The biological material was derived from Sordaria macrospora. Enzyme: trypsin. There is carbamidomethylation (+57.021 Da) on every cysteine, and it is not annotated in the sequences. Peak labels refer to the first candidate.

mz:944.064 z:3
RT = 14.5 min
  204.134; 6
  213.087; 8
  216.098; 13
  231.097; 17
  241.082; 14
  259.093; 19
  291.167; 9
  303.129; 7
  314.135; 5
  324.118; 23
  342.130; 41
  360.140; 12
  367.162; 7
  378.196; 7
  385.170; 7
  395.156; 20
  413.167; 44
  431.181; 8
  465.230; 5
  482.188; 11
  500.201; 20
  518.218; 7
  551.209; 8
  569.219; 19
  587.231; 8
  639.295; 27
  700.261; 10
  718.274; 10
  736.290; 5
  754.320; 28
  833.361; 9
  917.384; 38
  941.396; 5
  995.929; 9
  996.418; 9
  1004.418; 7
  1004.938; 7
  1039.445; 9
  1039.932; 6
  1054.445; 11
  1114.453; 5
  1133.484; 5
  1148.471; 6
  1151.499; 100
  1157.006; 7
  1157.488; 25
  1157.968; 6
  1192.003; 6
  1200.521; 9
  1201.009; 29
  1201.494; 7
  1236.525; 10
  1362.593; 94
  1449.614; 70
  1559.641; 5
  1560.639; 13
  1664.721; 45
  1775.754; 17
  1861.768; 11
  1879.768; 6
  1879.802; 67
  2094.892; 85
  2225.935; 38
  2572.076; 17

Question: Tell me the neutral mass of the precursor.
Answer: The m/z less the proton mass (1.00728), all multiplied by 3, is 2829.170 Da.

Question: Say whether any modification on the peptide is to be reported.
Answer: No reportable modification.

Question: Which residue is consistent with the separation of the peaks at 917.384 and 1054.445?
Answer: They sit 137.061 apart, and that matches histidine (H) (residue mass 137.059).

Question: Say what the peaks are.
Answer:
ion	m/z
y(2) +GK	204.134
y(3) +S	291.167
y(4) +S	378.196
y(5) +S	465.230
y(7) +SS	639.295
y(8) +D	754.320
y(9) +Y	917.384
y(10) +H	1054.445
y(11) +P	1151.499
y(13) +PN	1362.593
y(14) +S	1449.614
y(16) +SQ	1664.721
y(18) +SQ	1879.802
y(20) +SQ	2094.892
y(21) +M	2225.935
y(23)++ +SS	1200.521
y(25) +TA	2572.076
b(2) +EE	259.093
b(3) +T	360.140
b(4) +A	431.181
b(7) +SSM	736.290
y(11)-H2O	1133.484
y(15)-NH3	1560.639
y(17)-NH3	1775.754
y(19)-NH3++	995.929
y(20)-NH3++	1039.445
y(23)-NH3++	1192.003
b(2)-H2O	241.082
b(3)-H2O	342.130
b(4)-H2O	413.167
b(5)-H2O	500.201
b(6)-H2O	587.231
b(7)-H2O	718.274
a(2)	231.097
int. SQ	216.098
int. SQS	303.129

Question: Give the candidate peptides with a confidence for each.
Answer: EETASSMSQSQSQSPNPHYDSSSSSGK [0.99]

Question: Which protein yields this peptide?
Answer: Uncharacterized protein (SMACR_07978, A0A8S8ZTL5), residues 115 to 141.

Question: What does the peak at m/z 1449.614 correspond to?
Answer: It is y(14) at m/z 1449.614: the last 14 residues (SPNPHYDSSSSSGK), charge 1+.